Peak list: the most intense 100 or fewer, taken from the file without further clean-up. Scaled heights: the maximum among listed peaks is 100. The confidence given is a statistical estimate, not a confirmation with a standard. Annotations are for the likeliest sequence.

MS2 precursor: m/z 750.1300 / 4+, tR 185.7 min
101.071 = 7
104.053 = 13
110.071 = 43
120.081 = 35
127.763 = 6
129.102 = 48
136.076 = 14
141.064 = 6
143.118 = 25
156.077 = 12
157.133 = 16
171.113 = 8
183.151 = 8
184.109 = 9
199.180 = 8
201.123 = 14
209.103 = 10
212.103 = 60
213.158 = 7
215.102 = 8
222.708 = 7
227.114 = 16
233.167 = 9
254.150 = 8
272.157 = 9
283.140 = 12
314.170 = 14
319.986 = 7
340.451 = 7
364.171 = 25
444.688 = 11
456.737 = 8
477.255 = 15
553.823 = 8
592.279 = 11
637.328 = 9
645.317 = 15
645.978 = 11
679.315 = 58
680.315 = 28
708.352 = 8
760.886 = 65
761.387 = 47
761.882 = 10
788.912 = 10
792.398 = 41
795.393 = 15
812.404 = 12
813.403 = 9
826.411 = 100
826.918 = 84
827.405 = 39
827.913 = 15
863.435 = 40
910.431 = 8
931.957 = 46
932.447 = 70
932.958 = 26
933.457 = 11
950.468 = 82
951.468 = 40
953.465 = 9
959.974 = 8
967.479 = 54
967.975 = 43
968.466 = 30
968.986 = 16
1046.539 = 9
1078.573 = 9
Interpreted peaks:
156.077 → y1
227.114 → y2
364.171 → y3
477.255 → y4
592.279 → y5
679.315 → y6
792.398 → y7
863.435 → y8
950.468 → y9
760.886 → b15++
826.411 → b16++
931.957 → b18++
967.479 → b19++
645.317 → b19+++
209.103 → y2-H2O
932.447 → y9-H2O
143.118 → internal VA-CO
171.113 → internal VA
184.109 → internal PN-CO
201.123 → internal LS
212.103 → internal PN
215.102 → internal VD
283.140 → internal PNA
104.053 → imm(M)
110.071 → imm(H)
680.315 → y6 iso1
761.387 → b15++ iso1
761.882 → b15++ iso2
826.918 → b16++ iso1
933.457 → y9-H2O iso1
951.468 → y9 iso1
967.975 → b19++ iso1
Proposed peptide: KVADALTNAVAHVDDMPNALSALSDLHAH with an M+1 precursor
Reliability: 90%
Chemical formula: C128H206N38O43S
Calculated monoisotopic mass: 2995.4822 Da
Explained intensity: 70%
Bond coverage: 13 of 28
Source protein: Hemoglobin subunit alpha (HBA1, P69905)
Protein positions: 62-90
Species: Homo sapiens
Neutral mass: 2996.491 Da (M+1 peak)
Order taken from the database: K1-D15, P17-N18

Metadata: The sample derives from Homo sapiens. The sample: material: formalin-fixed paraffin-embedded tumor tissue; clinical group: diffuse large B-cell lymphoma; mixed: patient tumor and super-SILAC cell line standard; extract: tryptic peptides, strong anion exchange fractionation. Precursors were fragmented using HCD.